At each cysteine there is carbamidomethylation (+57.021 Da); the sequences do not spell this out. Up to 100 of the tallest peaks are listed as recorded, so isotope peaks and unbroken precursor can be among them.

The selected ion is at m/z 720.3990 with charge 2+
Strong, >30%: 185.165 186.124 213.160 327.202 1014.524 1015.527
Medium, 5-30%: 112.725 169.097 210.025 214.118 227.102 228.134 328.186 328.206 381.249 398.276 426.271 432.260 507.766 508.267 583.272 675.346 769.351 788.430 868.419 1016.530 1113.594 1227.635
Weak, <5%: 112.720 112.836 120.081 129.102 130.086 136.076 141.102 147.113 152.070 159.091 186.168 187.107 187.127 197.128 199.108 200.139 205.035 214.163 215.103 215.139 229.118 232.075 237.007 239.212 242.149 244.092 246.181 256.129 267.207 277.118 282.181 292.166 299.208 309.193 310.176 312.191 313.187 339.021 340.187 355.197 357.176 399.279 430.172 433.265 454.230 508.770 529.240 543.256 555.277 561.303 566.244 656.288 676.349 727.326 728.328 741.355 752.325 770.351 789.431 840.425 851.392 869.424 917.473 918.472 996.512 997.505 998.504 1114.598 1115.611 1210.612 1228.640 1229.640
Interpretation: VLNVPEINEWVK
Estimated confidence: firm
Formula: C67H106N16O19; Calculated mass: 1438.7820 Da; Precursor mass error: +1.0 ppm; Backbone bonds with an ion: 10 of 11; Observed mass: 1438.783 Da; Order not fixed by the main ion series: V1-L2
Annotated peaks: 129.102 [y1-H2O], 130.086 [y1-NH3], 147.113 [y1], 159.091 [immonium W], 185.165 [a2], 186.124 [NV-CO internal], 186.168 [a2 iso1], 187.127 [NV-CO internal iso1], 197.128 [VP internal], 199.108 [PE-CO internal], 200.139 [LN-CO internal], 213.160 [b2], 214.118 [NV internal], 214.163 [b2 iso1], 227.102 [PE internal], 228.134 [LN internal], 244.092 [NE internal], 246.181 [y2], 299.208 [a3], 309.193 [b3-H2O], 310.176 [b3-NH3], 327.202 [b3], 328.206 [b3 iso1], 340.187 [PEI internal], 357.176 [EIN internal], 398.276 [a4], 399.279 [a4 iso1], 426.271 [b4], 430.172 [NEW internal], 432.260 [y3], 433.265 [y3 iso1], 454.230 [PEIN internal], 507.766 [y8²⁺], 508.267 [y8²⁺ iso1], 508.770 [y8²⁺ iso2], 529.240 [NEWV internal], 543.256 [INEW internal], 561.303 [y4], 583.272 [PEINE internal], 675.346 [y5], 676.349 [y5 iso1], 769.351 [PEINEW internal], 770.351 [PEINEW internal iso1], 788.430 [y6], 789.431 [y6 iso1], 917.473 [y7], 918.472 [y7 iso1], 996.512 [y8-H2O], 997.505 [y8-NH3], 998.504 [y8-NH3 iso1], 1014.524 [y8], 1015.527 [y8 iso1], 1016.530 [y8 iso2], 1113.594 [y9], 1114.598 [y9 iso1], 1210.612 [y10-NH3], 1227.635 [y10], 1228.640 [y10 iso1], 1229.640 [y10 iso2]

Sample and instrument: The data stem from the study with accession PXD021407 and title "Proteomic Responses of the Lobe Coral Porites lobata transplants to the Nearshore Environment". Biological source: Porites lobata. Experimental condition: material: coral fragment; extract: host S9 post-mitochondrial protein fraction, tryptic digest. Digestion protease: trypsin. Spectra from Q Exactive, fragmentation method HCD.